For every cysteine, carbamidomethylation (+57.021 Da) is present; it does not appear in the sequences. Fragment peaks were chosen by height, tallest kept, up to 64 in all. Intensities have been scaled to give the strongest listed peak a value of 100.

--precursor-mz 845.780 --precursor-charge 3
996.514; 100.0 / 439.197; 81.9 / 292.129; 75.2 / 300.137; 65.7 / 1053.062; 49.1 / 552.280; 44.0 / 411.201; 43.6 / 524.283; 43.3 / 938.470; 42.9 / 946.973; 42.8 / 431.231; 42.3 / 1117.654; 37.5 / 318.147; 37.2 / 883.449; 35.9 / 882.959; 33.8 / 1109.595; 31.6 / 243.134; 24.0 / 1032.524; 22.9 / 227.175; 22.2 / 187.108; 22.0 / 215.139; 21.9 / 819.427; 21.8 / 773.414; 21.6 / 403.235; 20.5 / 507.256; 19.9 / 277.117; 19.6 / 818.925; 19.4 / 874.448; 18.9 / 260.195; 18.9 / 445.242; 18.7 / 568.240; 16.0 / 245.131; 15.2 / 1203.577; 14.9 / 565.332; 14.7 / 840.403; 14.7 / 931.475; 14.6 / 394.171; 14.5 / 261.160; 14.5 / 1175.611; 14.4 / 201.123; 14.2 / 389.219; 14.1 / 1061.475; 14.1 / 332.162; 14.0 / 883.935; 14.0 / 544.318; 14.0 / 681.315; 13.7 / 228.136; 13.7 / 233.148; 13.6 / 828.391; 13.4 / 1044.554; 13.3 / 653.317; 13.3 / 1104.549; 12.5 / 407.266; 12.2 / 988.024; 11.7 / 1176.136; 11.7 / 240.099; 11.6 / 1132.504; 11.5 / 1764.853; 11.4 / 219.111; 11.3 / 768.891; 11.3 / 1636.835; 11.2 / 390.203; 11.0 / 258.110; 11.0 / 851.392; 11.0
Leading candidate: VSMLIVQQTDTSDPEKVVSAFLK
Est. probability: 99%
Not ruled out: n/a
Mods: none
Matched intensity: 49%
Bond coverage: 11 of 22
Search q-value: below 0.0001
Precursor neutral mass: 2534.318 Da
Stretches of unproven order: V1-S2, T9-D13, P14-V18, S19-A20, L22-K23
Explained peaks:
mz,ion
187.11,b2+
219.11,internal AF
227.18,internal LI
228.14,internal VQ
245.13,internal ML
260.20,y2+
261.16,internal FL
300.14,b3-H2O+
318.15,b3+
332.16,internal SML
403.24,a4+
407.27,y3+
431.23,b4+
544.32,b5+
565.33,y5+
818.93,y15++
819.43,y15++ iso1
874.45,y16-NH3++
882.96,y16++
938.47,y17-NH3++
946.97,y17++
996.51,y18++
1044.55,y19-NH3++
1053.06,y19++
1109.60,y20++
1117.65,y10+
1636.84,y15+

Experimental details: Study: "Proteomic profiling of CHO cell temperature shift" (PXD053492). Organism of origin: Cricetulus griseus. The sample: strain: CHO-K1 (monoclonal antibody producing); material: cells; medium: SFM-II; treatment: temperature shift to 31 °C. The digest was prepared with trypsin. The instrument was Orbitrap Eclipse, and the fragmentation method was HCD.